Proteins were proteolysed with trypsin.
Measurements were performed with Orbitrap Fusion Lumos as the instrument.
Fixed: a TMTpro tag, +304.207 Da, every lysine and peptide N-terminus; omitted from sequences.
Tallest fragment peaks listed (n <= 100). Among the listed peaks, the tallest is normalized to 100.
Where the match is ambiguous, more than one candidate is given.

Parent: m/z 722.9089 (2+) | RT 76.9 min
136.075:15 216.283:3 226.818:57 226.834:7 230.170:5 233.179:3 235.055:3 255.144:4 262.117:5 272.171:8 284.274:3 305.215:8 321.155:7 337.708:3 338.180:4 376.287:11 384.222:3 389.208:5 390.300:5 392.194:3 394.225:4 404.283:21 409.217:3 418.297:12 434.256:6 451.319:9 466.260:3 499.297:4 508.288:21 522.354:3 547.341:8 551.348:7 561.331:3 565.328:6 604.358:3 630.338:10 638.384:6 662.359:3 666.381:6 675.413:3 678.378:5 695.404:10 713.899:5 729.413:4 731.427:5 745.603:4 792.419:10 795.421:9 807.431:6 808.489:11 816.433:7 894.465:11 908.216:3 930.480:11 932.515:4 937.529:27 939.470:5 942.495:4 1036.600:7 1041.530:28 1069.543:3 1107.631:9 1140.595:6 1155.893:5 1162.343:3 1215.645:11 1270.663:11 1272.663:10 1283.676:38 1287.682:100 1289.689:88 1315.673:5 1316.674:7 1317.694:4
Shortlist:
#1 VFSGLEVAYR | 99%
Modified residues: only the fixed ones | Chemical formula: C61[13C]7H106N14[15N]2O18 | Matched intensity: 28% | Bonds covered: 8 of 9 | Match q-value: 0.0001 | Observed mass: 1443.803 Da | Order not shown by the fragments: Y9-R10
Assignments: 136.075 Y immonium, 305.215 whole tag, 321.155 y2-NH3, 338.180 y2, 376.287 a1, 392.194 y3-NH3, 404.283 b1, 409.217 y3, 508.288 y4, 551.348 b2, 638.384 b3, 695.404 b4, 713.899 p-H2O++, 807.431 y7, 808.489 b5, 894.465 y8, 937.529 b6, 1036.600 b7, 1041.530 y9, 1107.631 b8